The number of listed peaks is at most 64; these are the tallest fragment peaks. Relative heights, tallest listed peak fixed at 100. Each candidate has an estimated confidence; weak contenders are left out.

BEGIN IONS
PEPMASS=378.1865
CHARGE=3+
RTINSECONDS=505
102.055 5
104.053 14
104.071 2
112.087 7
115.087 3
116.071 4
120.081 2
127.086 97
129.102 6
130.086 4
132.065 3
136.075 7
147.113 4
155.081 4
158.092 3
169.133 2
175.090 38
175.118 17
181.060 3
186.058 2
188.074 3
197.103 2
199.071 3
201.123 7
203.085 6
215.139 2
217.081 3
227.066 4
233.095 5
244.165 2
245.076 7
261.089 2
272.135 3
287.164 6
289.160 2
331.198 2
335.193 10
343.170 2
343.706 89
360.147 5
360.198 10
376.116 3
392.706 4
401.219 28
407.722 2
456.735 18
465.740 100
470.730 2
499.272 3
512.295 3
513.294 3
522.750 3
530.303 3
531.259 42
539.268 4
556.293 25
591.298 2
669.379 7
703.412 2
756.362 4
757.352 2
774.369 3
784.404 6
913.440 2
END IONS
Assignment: AMEDLGRANR, probability 90%
Mods: none | Chemical formula: C44H77N17O16S | Theoretical neutral mass: 1131.5455 Da | Precursor mass error: -6.9 ppm | Matched intensity: 71% | Observed mass: 1131.538 Da | Order not fixed by the main ion series: G6-R7
Interpreted peaks: 102.055 = imm(E), 104.053 = imm(M), 112.087 = imm(R-17), 158.092 = y1-17, 175.090 = a2, 175.118 = y1, 203.085 = b2, 217.081 = ED-28 internal, 227.066 = ED-18 internal, 233.095 = ME-28 internal, 245.076 = ED internal, 261.089 = ME internal, 272.135 = y2-17, 287.164 = y5^2, 289.160 = y2, 335.193 = y6-17^2, 343.170 = y3-17, 343.706 = y6^2, 360.198 = y3, 376.116 = MED internal, 392.706 = y7-17^2, 401.219 = y7^2, 456.735 = y8-18^2, 465.740 = y8^2, 499.272 = y4-17, 522.750 = y9-17^2, 531.259 = y9^2, 556.293 = y5-17, 669.379 = y6-17, 784.404 = y7-17, 913.440 = y8-17

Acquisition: The sample was taken from Homo sapiens. Conditions of this sample: method: Q Exactive, LC-MS/MS. Cleavage enzyme: trypsin. Tandem mass spectra were obtained by HCD.